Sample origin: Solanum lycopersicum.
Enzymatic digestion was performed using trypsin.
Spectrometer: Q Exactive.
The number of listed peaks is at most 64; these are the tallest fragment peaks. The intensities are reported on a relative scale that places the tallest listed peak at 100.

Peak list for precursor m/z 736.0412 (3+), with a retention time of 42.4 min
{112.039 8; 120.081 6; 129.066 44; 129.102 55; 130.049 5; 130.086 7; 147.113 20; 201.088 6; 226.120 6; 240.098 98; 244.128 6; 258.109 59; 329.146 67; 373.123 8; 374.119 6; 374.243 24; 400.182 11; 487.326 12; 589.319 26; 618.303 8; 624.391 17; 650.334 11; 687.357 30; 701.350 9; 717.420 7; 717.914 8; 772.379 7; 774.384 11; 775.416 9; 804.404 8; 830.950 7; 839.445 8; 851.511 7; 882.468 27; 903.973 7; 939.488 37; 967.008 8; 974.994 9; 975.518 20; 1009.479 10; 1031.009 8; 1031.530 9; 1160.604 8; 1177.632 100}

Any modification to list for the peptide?
The answer is yes: acetylation on the N-terminus.

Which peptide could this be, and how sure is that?
[Acetyl]-SQAAEEDKKPGGDQVHINLK (confidence 99%)

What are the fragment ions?
* 147.113 = y1
* 374.243 = y3
* 487.326 = y4
* 624.391 = y5
* 851.511 = y7
* 1177.632 = y11
* 589.319 = y11^2+
* 717.420 = y13^2+
* 839.445 = y15^2+
* 903.973 = y16^2+
* 939.488 = y17^2+
* 130.049 = b1
* 258.109 = b2
* 329.146 = b3
* 400.182 = b4
* 129.102 = y1-H2O
* 130.086 = y1-NH3
* 1160.604 = y11-NH3
* 240.098 = b2-H2O
* 201.088 = int. AE
* 244.128 = int. DK
* 374.119 = int. EED

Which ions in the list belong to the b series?
b1, b2, b3 and b4.

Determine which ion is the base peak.
m/z 1177.632 corresponds to y11, i.e. the last 11 residues (PGGDQVHINLK), charge 1+.